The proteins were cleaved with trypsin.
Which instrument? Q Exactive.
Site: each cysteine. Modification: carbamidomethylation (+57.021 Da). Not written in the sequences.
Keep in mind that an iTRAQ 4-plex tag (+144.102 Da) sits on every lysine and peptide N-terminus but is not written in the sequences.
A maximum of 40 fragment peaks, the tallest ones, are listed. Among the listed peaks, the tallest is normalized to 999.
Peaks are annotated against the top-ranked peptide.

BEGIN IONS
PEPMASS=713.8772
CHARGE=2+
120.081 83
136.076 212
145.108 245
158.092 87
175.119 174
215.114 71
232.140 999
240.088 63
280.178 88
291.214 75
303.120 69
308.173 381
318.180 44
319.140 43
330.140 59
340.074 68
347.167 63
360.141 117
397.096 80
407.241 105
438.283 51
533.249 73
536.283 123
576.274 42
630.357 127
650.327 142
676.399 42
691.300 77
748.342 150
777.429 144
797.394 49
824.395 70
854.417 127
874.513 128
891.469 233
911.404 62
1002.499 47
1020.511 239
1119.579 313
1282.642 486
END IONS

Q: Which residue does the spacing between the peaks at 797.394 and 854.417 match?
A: The spacing of 57.023 matches glycine (G), whose residue mass is 57.021.

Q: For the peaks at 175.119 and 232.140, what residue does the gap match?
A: Taking the difference yields 57.021, in agreement with glycine (G), residue mass 57.021.

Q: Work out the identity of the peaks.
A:
120.08: imm(F)
136.08: imm(Y)
145.11: intact tag
158.09: y1-NH3
175.12: y1
215.11: y2-NH3
232.14: y2
280.18: a1
308.17: b1
318.18: FGL internal
319.14: NFG internal
330.14: y3-NH3
347.17: y3
407.24: b2
536.28: b3
630.36: y6
650.33: b4
777.43: y7
797.39: b5
854.42: b6
891.47: y8
1002.50: y9-H2O
1020.51: y9
1119.58: y10

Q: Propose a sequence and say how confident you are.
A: YVENFGLIDGR [confident, 99%]

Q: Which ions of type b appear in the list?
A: b1, b2, b3, b4, b5 and b6.